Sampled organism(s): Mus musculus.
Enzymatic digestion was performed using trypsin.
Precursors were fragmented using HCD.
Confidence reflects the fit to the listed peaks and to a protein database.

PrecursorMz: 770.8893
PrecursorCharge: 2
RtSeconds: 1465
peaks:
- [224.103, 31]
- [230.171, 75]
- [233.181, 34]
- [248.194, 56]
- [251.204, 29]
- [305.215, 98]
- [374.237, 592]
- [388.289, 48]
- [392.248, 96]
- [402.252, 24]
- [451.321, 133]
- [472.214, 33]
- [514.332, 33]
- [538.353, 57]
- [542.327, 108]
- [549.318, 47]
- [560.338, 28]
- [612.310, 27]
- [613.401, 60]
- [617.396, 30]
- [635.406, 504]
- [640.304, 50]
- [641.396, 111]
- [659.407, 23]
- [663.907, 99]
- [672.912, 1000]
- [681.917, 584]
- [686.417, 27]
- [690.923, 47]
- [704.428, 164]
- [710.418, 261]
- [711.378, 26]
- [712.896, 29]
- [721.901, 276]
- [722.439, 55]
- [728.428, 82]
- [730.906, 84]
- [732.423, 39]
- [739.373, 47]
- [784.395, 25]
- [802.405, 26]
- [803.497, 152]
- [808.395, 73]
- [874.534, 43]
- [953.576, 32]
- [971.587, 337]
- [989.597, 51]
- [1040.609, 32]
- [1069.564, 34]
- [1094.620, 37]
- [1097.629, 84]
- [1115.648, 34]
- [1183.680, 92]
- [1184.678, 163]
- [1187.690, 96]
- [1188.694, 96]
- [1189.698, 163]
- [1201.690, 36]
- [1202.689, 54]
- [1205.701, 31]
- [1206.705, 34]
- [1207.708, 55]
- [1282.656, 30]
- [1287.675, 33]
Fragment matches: 451.321 = y1 +K(tmtpro); 538.353 = y2 +S; 635.406 = y3 +P; 802.405 = y4 +S(ph); 1069.564 = y7 +PAV; 472.214 = b1 +(tmtpro)-S(ph); 640.304 = b3 +PA; 739.373 = b4 +V; 617.396 = y3-H2O; 704.428 = y4-H3PO4; 784.395 = y4-H2O; 803.497 = y5-H3PO4; 402.252 = y5-H3PO4 2+; 874.534 = y6-H3PO4; 971.587 = y7-H3PO4; 542.327 = b3-H3PO4; 641.396 = b4-H3PO4; 808.395 = b5-H3PO4; 612.310 = a3; 711.378 = a4; 721.901 = precursor-H3PO4 2+; 305.215 = tag ion
Ranking:
1) (tmtpro)-S(ph)PAVS(ph)PSK(tmtpro) (prob. 99%)
Elemental formula: C49[13C]14H109N11[15N]4O24P2
Precursor mass error: +2.9 ppm
Bonds covered: 6 of 7
From protein: Beta-adducin (Add2, Q9QYB8)
Neutral mass: 1539.764 Da